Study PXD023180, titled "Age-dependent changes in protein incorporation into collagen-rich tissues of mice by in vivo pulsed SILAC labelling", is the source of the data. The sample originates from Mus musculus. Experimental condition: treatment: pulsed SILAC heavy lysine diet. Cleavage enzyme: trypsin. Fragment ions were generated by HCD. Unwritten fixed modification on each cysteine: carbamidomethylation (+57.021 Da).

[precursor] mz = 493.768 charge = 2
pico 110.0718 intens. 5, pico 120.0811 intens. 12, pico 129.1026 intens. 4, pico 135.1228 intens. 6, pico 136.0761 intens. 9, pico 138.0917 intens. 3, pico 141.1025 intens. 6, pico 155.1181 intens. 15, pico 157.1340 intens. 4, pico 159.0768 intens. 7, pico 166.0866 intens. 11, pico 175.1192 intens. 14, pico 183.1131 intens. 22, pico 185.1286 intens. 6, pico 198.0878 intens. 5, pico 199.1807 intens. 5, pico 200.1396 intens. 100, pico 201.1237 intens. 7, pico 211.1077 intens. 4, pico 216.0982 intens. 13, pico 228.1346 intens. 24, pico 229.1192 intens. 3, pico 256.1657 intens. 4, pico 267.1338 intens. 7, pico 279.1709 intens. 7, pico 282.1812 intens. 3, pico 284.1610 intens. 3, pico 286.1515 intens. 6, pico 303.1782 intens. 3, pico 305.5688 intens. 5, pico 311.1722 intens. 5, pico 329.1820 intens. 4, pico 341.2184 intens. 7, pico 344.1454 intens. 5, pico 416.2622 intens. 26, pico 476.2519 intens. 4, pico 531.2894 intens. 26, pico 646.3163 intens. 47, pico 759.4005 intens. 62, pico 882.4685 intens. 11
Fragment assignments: 175.1192 y1; 200.1396 a2; 201.1237 int. ID-CO; 211.1077 b2-NH3; 228.1346 b2; 229.1192 int. ID; 286.1515 y2-NH3; 303.1782 y2; 341.2184 b3; 344.1454 int. IDD; 416.2622 y3; 531.2894 y4; 646.3163 y5; 759.4005 y6
Candidate peptides:
#1 NLIDDLQR	almost certain
PTMs: none
Formula: C41H71N13O15
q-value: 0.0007
Source protein: Desmin (Des, P31001)
Position in protein: 181-188
Observed mass: 985.521 Da
Peptide ends: one end was not made by the enzyme